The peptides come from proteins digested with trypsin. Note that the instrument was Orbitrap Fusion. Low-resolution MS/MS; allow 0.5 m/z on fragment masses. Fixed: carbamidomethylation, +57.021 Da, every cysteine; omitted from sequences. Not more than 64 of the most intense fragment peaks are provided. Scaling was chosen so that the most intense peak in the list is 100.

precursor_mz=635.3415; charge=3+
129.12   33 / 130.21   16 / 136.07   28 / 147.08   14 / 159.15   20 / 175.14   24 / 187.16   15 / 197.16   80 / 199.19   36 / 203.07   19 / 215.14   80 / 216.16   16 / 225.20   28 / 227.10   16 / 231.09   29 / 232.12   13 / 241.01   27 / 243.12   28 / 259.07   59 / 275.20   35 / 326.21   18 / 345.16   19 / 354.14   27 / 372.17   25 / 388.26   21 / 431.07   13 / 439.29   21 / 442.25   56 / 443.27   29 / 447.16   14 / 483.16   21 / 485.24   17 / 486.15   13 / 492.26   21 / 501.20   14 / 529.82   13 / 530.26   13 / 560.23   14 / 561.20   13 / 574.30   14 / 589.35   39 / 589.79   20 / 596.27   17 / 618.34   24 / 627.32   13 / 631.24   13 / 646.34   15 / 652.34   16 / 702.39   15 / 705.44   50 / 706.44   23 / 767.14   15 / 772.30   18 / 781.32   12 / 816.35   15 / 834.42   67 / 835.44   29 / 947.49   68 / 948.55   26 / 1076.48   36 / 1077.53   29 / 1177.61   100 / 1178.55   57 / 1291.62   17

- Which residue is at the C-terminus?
  Lysine (K).

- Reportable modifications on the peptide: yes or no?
  None to report.

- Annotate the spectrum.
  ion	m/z
y1	147.08
y2	275.20
y3	388.26
y4^2+	259.07
y5	618.34
y6	705.44
y7	834.42
y8	947.49
y9	1076.48
y10	1177.61
y10^2+	589.35
y11^2+	646.34
y11^3+	431.07
y12^2+	702.39
y13^2+	767.14
b2	243.12
b3	372.17
b4	501.20
y1-H2O	129.12
y9-H2O^2+	529.82
b2-H2O	225.20
b3-H2O	354.14
b4-H2O	483.16
b5-H2O	596.27
a2	215.14
y6 isotope	706.44
y7 isotope	835.44
y8 isotope	948.55
y9 isotope	1077.53
y10 isotope	1178.55

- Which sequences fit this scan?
  EIEELITELESTEIKK
Estimated probability: 99%

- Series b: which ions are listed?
  b2, b3 and b4.

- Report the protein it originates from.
  Uncharacterized protein (Tery_3160, Q10ZN6), residues 97 to 112.

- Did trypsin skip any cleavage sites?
  Yes, 1; the enzyme did not cut after K15.

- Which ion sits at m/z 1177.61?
  m/z 1177.61, ion y10, the last 10 residues (TELESTEIKK), charge 1+.